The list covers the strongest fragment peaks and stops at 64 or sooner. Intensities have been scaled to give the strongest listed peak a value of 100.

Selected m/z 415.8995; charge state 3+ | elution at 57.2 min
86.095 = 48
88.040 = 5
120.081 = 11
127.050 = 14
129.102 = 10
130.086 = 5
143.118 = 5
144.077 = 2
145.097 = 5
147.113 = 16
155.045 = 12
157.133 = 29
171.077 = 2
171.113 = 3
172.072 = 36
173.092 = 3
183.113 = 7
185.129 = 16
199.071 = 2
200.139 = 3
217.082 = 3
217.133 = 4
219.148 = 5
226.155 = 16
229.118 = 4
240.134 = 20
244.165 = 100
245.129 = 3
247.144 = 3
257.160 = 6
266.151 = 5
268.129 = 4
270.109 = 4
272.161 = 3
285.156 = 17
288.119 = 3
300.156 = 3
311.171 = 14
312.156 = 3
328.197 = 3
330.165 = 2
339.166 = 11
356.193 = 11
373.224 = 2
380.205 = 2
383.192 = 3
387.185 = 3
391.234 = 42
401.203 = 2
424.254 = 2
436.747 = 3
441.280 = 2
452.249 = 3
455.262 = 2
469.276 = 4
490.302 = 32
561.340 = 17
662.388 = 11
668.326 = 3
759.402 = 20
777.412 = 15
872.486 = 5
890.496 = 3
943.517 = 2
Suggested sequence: GNIALDTAVFPK
Conf.: 99%
Formula: C57H92N14O17
Theoretical neutral mass: 1244.6765 Da
Precursor mass error: +0.1 ppm
Intensity explained: 89%
Backbone bonds with an ion: 10 of 11
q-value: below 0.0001
Source protein: Probable Xaa-Pro aminopeptidase P (SMACR_08089, A0A8S8ZKU6)
Protein positions: 517-528
Observed mass: 1244.677 Da
Order not fixed by the main ion series: G1-N2
Labelled peaks:
86.095 = 48 <immonium L/I>
88.040 = 5 <immonium D>
120.081 = 11 <immonium F>
127.050 = 14 <?>
129.102 = 10 <y_1-H2O>
130.086 = 5 <y_1-NH3>
143.118 = 5 <int(AV-CO)>
144.077 = 2 <a_2>
145.097 = 5 <int(TA-CO)>
147.113 = 16 <y_1>
155.045 = 12 <b_2-NH3>
157.133 = 29 <int(IA-CO)>
171.077 = 2 <?>
171.113 = 3 <int(AV)>
172.072 = 36 <b_2>
173.092 = 3 <int(TA)>
183.113 = 7 <?>
185.129 = 16 <int(IA)>
199.071 = 2 <int(DT-H2O)>
200.139 = 3 <?>
217.082 = 3 <int(DT)>
217.133 = 4 <int(FP-CO)>
219.148 = 5 <int(VF-CO)>
226.155 = 16 <y_2-H2O>
229.118 = 4 <int(LD)>
240.134 = 20 <?>
244.165 = 100 <y_2>
245.129 = 3 <int(FP)>
247.144 = 3 <int(VF)>
257.160 = 6 <a_3>
266.151 = 5 <?>
268.129 = 4 <b_3-NH3>
270.109 = 4 <int(DTA-H2O)>
272.161 = 3 <int(TAV)>
285.156 = 17 <b_3>
288.119 = 3 <int(DTA)>
300.156 = 3 <int(ALD)>
311.171 = 14 <?>
312.156 = 3 <int(LDT-H2O)>
328.197 = 3 <a_4>
330.165 = 2 <int(LDT)>
339.166 = 11 <b_4-NH3>
356.193 = 11 <b_4>
373.224 = 2 <y_3-H2O>
380.205 = 2 <y_7-H2O(2+)>
383.192 = 3 <?>
387.185 = 3 <int(DTAV)>
391.234 = 42 <y_3>
401.203 = 2 <int(ALDT)>
424.254 = 2 <?>
436.747 = 3 <y_8-H2O(2+)>
441.280 = 2 <a_5>
452.249 = 3 <b_5-NH3>
455.262 = 2 <?>
469.276 = 4 <b_5>
490.302 = 32 <y_4>
561.340 = 17 <y_5>
662.388 = 11 <y_6>
668.326 = 3 <b_7-NH3>
759.402 = 20 <y_7-H2O>
777.412 = 15 <y_7>
872.486 = 5 <y_8-H2O>
890.496 = 3 <y_8>
943.517 = 2 <y_9-H2O>

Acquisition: Organism(s): Sordaria macrospora. The sample: strain: R19027 (wild type); genotype: wild type; genome: PRJNA391581; material: mycelium; time: 7 days; medium: BMM liquid medium; method: trypsin digestion, pH 8. Digestion protease: trypsin.